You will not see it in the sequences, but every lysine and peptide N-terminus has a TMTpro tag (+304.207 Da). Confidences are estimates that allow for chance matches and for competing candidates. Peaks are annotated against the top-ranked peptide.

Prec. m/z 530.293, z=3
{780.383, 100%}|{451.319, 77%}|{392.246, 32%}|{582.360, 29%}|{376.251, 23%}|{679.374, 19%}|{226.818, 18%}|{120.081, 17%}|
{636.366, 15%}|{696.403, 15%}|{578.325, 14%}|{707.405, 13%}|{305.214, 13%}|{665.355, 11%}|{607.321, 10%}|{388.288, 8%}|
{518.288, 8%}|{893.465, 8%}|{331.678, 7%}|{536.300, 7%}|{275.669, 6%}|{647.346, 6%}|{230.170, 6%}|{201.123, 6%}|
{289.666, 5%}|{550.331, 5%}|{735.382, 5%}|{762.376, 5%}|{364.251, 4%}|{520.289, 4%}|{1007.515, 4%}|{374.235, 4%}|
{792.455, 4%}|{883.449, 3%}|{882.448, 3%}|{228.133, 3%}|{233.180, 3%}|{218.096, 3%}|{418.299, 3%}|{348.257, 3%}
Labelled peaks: 451.319 (y1 +K) | 582.360 (y2 +M) | 696.403 (y3 +N) | 392.246 (b1 +S) | 578.325 (b2 +W) | 665.355 (b3 +S) | 780.383 (b4 +D) | 893.465 (b5 +L) | 1007.515 (b6 +N) | 679.374 (y3-NH3) | 792.455 (y4-NH3) | 647.346 (b3-H2O) | 762.376 (b4-H2O) | 364.251 (a1) | 550.331 (a2) | 228.133 (internal LN) | 305.214 (tag ion)
Peptide call: SWSDLNMK, 99%
PTMs: only the fixed ones; Explained intensity: 66%; Cleavages seen: 7 of 7; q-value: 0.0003; Protein match: Soluble ligand binding domain-containing protein (Bd3283, Q6MI86); Species: Bdellovibrio bacteriovorus; Measured neutral mass: 1587.857 Da; Residues whose order the peaks leave open: none

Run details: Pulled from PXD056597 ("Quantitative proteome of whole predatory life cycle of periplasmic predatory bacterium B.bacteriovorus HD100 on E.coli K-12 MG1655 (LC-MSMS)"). The analysed material came from Bdellovibrio bacteriovorus HD100. The sample: strain: HD100 and K-12 MG1655; material: cell pellet; genotype: wild type; medium: Ca/HEPES buffer. enzyme=trypsin. Tandem mass spectra were obtained on Orbitrap Fusion Lumos.